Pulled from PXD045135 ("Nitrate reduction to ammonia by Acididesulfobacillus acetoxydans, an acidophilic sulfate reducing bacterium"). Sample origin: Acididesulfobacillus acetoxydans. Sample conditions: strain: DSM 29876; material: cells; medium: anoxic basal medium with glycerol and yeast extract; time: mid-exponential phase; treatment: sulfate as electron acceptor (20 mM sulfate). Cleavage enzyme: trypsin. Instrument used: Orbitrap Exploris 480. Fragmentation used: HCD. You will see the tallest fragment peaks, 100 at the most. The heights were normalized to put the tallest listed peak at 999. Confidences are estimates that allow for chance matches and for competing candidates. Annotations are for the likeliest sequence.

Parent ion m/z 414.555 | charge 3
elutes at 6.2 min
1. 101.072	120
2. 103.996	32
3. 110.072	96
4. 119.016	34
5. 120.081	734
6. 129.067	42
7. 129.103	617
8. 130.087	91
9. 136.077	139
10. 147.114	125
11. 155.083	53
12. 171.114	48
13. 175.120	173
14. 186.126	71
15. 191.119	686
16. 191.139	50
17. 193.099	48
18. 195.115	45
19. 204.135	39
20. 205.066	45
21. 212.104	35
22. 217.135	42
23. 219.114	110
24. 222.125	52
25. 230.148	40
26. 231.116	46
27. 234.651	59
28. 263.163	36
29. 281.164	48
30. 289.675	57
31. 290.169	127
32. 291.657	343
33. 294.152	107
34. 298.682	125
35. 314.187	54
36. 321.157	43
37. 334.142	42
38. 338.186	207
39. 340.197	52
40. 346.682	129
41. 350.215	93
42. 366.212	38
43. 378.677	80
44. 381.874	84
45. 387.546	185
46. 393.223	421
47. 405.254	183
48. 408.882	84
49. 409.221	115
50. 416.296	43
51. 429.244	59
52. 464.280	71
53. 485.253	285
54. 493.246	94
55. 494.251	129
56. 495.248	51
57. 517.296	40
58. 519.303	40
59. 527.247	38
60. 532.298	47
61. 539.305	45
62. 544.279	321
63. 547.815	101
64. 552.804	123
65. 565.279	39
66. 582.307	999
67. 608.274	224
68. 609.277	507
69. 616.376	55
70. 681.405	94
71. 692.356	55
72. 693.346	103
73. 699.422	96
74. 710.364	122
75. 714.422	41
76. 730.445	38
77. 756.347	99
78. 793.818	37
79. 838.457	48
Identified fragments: 101.072: imm. Q | 120.081: imm. F | 136.077: imm. Y | 175.120: y1 | 205.066: b2 | 212.104: b3-CH4SO | 291.657: y4 2+ | 321.157: y2-NH3 | 338.186: y2 | 393.223: p-CH4SO 3+ | 408.882: p-NH3 3+ | 485.253: y3 | 519.303: y8 2+ | 532.298: b5 | 539.305: y9-NH3 2+ | 547.815: y9 2+ | 565.279: y4-NH3 | 582.307: y4 | 693.346: y5-NH3 | 710.364: y5 | 838.457: y6
Peptide candidates: {"M[+15.9949]GAKKQPFYR": 0.99}
PTMs: oxidation on M1; Molecular formula: C56H88N16O14S; Backbone bonds with an ion: 8 of 9; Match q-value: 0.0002; Source protein: Small ribosomal subunit protein bS16 (rpsP, A0A8S0Y430); Protein positions: 10-19